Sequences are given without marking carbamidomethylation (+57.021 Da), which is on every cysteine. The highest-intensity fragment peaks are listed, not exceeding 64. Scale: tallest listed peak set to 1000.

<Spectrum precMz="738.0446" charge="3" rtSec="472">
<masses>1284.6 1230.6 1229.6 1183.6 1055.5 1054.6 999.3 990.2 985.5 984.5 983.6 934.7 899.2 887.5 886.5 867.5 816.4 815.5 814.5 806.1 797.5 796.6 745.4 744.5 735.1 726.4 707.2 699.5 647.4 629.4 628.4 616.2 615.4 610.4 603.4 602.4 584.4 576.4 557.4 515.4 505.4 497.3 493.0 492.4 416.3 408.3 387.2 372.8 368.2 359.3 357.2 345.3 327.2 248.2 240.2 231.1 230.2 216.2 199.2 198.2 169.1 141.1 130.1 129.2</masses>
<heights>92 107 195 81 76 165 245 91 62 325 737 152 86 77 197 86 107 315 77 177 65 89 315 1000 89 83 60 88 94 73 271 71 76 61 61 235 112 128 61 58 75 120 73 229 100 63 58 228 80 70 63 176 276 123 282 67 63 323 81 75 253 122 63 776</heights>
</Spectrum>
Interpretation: SKEAGEPTKTEAPAAPAAQETK - 0.99
Modified residues: none
Chemical formula: C93H154N26O36
Monoisotopic mass: 2211.1019 Da
Error: +4.5 ppm
Intensity explained: 79%
Backbone bonds with an ion: 16 of 21
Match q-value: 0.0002
Protein: Brain abundant membrane attached signal protein 1 (BASP1, A0A8D0PSH7)
Position in protein: 143-164
Taxon: Sus scrofa
Peaks accounted for: 248.2 (y2); 505.4 (y4); 576.4 (y5); 647.4 (y6); 744.5 (y7); 372.8 (y7++); 815.5 (y8); 408.3 (y8++); 886.5 (y9); 983.6 (y10); 492.4 (y10++); 1054.6 (y11); 1183.6 (y12); 1284.6 (y13); 707.2 (y14++); 806.1 (y16++); 899.2 (y18++); 934.7 (y19++); 999.3 (y20++); 216.2 (b2); 345.3 (b3); 416.3 (b4); 602.4 (b6); 515.4 (b10++); 1229.6 (b12); 615.4 (b12++); 735.1 (b15++); 129.2 (y1-H2O); 230.2 (y2-H2O); 231.1 (y2-NH3); 359.3 (y3-H2O); 990.2 (y20-H2O++); 198.2 (b2-H2O); 199.2 (b2-NH3); 327.2 (b3-H2O); 699.5 (b14++ or b7); 603.4 (b6 M+1); 745.4 (y7 M+1); 816.4 (y8 M+1); 887.5 (y9 M+1); 984.5 (y10 M+1); 1055.5 (y11 M+1); 1230.6 (b12 M+1)

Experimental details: Source species: Sus scrofa domesticus. The protein sample was treated with trypsin for digestion. The measurements used Orbitrap Fusion as the mass spectrometer and HCD for fragmentation. MS2 resolution: low (0.5 m/z tolerance).